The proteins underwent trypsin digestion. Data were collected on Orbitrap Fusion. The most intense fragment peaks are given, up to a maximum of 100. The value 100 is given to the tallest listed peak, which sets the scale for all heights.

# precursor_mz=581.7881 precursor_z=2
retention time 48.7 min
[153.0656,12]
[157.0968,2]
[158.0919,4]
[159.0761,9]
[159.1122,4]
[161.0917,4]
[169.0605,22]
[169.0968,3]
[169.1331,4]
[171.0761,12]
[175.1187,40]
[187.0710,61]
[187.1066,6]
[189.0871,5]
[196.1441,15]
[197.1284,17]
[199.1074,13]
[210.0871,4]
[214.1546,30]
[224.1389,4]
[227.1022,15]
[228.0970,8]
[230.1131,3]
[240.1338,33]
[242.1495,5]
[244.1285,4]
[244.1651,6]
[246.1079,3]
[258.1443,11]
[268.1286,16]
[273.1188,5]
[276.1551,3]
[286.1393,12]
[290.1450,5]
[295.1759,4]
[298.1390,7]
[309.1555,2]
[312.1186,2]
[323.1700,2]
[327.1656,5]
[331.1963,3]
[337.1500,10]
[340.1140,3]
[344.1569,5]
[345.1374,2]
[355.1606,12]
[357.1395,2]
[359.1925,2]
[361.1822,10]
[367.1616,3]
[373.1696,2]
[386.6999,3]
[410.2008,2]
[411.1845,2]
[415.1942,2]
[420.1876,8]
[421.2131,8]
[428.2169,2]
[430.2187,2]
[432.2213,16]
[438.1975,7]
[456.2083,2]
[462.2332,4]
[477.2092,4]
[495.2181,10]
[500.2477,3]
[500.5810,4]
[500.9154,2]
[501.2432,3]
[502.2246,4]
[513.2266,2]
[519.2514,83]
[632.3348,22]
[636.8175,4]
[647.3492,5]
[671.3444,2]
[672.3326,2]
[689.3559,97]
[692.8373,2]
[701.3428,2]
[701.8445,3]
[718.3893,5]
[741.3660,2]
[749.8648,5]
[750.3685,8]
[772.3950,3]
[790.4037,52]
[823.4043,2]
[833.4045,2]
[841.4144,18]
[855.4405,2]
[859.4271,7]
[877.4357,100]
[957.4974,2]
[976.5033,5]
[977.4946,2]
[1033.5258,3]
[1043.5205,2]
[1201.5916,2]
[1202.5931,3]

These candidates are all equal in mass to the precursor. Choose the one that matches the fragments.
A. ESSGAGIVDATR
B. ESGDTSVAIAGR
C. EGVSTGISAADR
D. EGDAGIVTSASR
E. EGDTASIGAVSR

Select C (EGVSTGISAADR). Matched fragment ions of the b and y series: 4 for A, 2 for B, 14 for C, 4 for D and 4 for E.

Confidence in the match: 0.99
Labelled peaks: 157.0968 = internal GV; 158.0919 = y1-NH3+; 159.0761 = a2+; 159.1122 = internal VS-CO; 161.0917 = internal ST-CO; 169.0605 = b2-H2O+; 169.0968 = internal VS-H2O; 171.0761 = internal ST-H2O; 175.1187 = y1+; 187.0710 = b2+; 187.1066 = internal VS; 189.0871 = internal ST; 228.0970 = internal STG-H2O; 230.1131 = internal SAA; 244.1285 = internal GVS; 246.1079 = internal STG; 258.1443 = a3+; 268.1286 = b3-H2O+; 273.1188 = y2-NH3+; 286.1393 = b3+; 290.1450 = y2+; 344.1569 = y3-NH3+; 345.1374 = internal SAAD; 355.1606 = b4-H2O+; 359.1925 = internal STGI; 361.1822 = y3+; 373.1696 = b4+; 386.6999 = y8-H2O++; 415.1942 = y4-NH3+; 430.2187 = y9-H2O++; 432.2213 = y4+; 456.2083 = b5-H2O+; 501.2432 = y5-H2O+; 502.2246 = y5-NH3+; 513.2266 = b6-H2O+; 519.2514 = y5+; 632.3348 = y6+; 671.3444 = y7-H2O+; 672.3326 = y7-NH3+; 689.3559 = y7+; 772.3950 = y8-H2O+; 790.4037 = y8+; 859.4271 = y9-H2O+; 877.4357 = y9+; 976.5033 = y10+; 1033.5258 = y11+
Looks chimeric with: QIPEASASTHAGKWEK (3+, m/z 580.63): 242.1495 = b2+; 276.1551 = y2+; 462.2332 = y3+; 647.3492 = y5+; 718.3893 = y6+; 855.4405 = y7+; 1043.5205 = y9+; 1201.5916 = y11+